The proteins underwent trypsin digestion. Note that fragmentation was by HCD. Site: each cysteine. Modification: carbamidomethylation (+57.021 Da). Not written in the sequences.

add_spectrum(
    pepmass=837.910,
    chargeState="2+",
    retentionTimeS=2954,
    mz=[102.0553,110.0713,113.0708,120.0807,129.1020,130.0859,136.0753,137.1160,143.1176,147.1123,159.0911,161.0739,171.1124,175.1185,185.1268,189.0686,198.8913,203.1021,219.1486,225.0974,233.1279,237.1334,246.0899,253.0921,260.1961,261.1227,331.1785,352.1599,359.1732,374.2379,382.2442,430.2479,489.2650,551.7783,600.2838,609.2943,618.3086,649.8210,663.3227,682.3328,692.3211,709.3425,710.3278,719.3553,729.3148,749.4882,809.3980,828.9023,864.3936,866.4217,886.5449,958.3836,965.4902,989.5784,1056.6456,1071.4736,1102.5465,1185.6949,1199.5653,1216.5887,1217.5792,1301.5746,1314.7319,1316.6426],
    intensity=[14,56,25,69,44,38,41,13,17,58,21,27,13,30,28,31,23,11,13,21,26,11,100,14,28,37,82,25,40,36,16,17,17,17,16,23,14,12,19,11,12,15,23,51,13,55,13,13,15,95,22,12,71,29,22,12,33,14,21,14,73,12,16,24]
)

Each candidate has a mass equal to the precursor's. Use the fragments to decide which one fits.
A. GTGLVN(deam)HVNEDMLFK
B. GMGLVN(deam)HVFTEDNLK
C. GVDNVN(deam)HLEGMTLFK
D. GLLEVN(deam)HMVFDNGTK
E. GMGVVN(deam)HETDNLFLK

B

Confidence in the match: 0.99
Fragment assignments:
mz,ion
147.1123,y1
260.1961,y2
374.2379,y3
489.2650,y4
618.3086,y5
719.3553,y6
866.4217,y7
965.4902,y8
1102.5465,y9
551.7783,y9^2+
1217.5792,y10
609.2943,y10^2+
1316.6426,y11
189.0686,b2
246.0899,b3
359.1732,b4
710.3278,b7
809.3980,b8
1301.5746,b12
129.1020,y1-H2O
130.0859,y1-NH3
1199.5653,y10-H2O
600.2838,y10-H2O^2+
649.8210,y11-H2O^2+
692.3211,b7-H2O
161.0739,a2
331.1785,a4
682.3328,a7
828.9023,precursor-H2O^2+
143.1176,int GL-CO
171.1124,int GL
225.0974,int N(deam)H-CO
237.1334,int HV
253.0921,int N(deam)H
352.1599,int VN(deam)H
102.0553,E immonium
110.0713,H immonium
120.0807,F immonium